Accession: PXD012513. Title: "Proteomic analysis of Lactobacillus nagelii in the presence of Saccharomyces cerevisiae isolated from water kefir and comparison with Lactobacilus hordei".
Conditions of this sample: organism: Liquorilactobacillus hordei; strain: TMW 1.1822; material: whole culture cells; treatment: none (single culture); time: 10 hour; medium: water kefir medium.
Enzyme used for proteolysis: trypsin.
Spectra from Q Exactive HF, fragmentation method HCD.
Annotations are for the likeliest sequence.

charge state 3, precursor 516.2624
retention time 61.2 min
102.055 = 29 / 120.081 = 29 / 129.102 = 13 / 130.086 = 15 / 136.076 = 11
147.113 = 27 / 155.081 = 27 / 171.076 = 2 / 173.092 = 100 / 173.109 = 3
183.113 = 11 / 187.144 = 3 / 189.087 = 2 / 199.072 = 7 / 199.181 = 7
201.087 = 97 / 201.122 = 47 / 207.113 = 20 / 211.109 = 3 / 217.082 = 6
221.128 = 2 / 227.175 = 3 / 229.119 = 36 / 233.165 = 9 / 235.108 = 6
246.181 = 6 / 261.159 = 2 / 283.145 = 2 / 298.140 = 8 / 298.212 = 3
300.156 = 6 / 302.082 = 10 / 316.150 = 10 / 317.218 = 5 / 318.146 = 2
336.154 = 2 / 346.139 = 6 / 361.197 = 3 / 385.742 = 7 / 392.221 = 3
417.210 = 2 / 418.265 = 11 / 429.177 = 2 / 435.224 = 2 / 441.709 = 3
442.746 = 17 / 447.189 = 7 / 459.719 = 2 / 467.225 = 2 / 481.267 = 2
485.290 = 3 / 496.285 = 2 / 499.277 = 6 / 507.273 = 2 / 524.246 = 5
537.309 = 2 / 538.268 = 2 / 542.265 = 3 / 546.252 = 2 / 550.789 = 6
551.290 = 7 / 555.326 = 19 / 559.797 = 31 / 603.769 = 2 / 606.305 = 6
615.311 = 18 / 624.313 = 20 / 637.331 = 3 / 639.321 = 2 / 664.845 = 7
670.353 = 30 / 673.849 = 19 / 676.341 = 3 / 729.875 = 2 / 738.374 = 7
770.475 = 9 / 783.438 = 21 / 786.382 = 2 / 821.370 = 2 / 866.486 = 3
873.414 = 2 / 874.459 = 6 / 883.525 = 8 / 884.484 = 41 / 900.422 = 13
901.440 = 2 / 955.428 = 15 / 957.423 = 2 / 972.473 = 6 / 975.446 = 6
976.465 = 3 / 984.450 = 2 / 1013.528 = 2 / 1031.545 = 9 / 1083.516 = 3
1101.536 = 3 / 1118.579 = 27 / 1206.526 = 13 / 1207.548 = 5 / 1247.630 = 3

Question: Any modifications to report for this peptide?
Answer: No, none.

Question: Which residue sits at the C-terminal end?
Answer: Residue: lysine (K).

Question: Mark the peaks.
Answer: 147.113 (y1 +K), 246.181 (y2 +V), 317.218 (y3 +A), 418.265 (y4 +T), 555.326 (y5 +H), 670.353 (y6 +D), 783.438 (y7 +L), 392.221 (y7^2+), 884.484 (y8 +T), 442.746 (y8^2+), 1031.545 (y9 +F), 1118.579 (y10 +S), 559.797 (y10^2+), 1247.630 (y11 +E), 624.313 (y11^2+), 673.849 (y12^2+ +V), 738.374 (y13^2+ +E), 201.087 (b2 +AE), 300.156 (b3 +V), 129.102 (y1-H2O), 130.086 (y1-NH3), 201.122 (y4-NH3^2+), 537.309 (y5-H2O), 507.273 (y9-H2O^2+), 550.789 (y10-H2O^2+), 615.311 (y11-H2O^2+), 664.845 (y12-H2O^2+), 173.092 (a2), 189.087 (internal ES-CO), 199.072 (internal ES-H2O), 207.113 (internal SF-CO), 211.109 (internal EV-H2O), 217.082 (internal ES), 229.119 (internal EV), 235.108 (internal SF), 298.140 (internal VES-H2O), 316.150 (internal VES), 318.146 (internal SFT-H2O), 336.154 (internal SFT), 467.225 (internal TLDH), 102.055 (Imm-E), 120.081 (Imm-F), 551.290 (y10-H2O^2+ isotope)

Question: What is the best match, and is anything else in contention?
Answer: AEVESFTLDHTAVK - 99%